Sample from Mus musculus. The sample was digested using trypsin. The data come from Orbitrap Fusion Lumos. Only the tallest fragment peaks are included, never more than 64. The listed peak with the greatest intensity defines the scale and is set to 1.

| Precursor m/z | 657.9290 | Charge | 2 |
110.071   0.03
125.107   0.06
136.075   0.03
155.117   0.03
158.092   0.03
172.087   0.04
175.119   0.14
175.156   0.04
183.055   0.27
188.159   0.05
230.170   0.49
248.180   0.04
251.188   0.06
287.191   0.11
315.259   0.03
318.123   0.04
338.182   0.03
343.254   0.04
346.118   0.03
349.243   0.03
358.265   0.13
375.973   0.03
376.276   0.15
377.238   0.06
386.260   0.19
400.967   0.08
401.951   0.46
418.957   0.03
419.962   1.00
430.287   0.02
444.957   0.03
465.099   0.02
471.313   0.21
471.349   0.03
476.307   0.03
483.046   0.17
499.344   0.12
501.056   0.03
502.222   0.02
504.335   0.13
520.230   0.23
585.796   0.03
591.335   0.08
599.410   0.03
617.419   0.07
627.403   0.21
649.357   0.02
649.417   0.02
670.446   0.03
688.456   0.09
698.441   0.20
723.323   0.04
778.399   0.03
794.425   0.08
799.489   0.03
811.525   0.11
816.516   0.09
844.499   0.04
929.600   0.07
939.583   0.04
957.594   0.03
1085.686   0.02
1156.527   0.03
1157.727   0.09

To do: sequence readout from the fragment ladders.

Neutral precursor mass: 1313.843 Da, from m/z 657.9290 at charge 2+.

With water plus a proton (19.018) as the starting point, the y ladder from the C-terminus reads:
y1 376.276: +357.258 = K(+229.16)
y2 504.335: +128.059 = Q
y3 617.419: +113.084 = L/I
y4 688.456: +71.037 = A
y5 816.516: +128.060 = Q
y6 929.600: +113.084 = L/I
Last y ion to whole peptide (MH+): 385.25 = a gap that may be R, or G + V, after taking off the terminal +229.16 (this step gives no order)

In the b series, reading runs from the N-terminus and begins at a proton (1.007):
b1 287.191: +286.184 = G with the terminal +229.16
b2 386.260: +99.069 = V
b3 499.344: +113.084 = L/I
b4 627.403: +128.059 = Q
b5 698.441: +71.038 = A
b6 811.525: +113.084 = L/I
b7 939.583: +128.058 = Q
From the final b ion to the whole peptide (MH+ minus water): 357.26 = K(+229.16)

The peptide comes out as (+229.16)-GVIQAIQK(+229.16), calculated mass 1313.844 Da. Caveat: nothing in these steps tells L from I.

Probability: 99%
Marked peaks: 230.17 (whole tag) | 287.19 (b1) | 358.27 (a2) | 376.28 (y1) | 386.26 (b2) | 471.35 (a3) | 499.34 (b3) | 504.34 (y2) | 599.41 (y3-H2O) | 617.42 (y3) | 627.40 (b4) | 649.42 (precursor-NH3(2+)) | 670.45 (y4-H2O) | 688.46 (y4) | 698.44 (b5) | 799.49 (y5-NH3) | 811.53 (b6) | 816.52 (y5) | 929.60 (y6) | 939.58 (b7)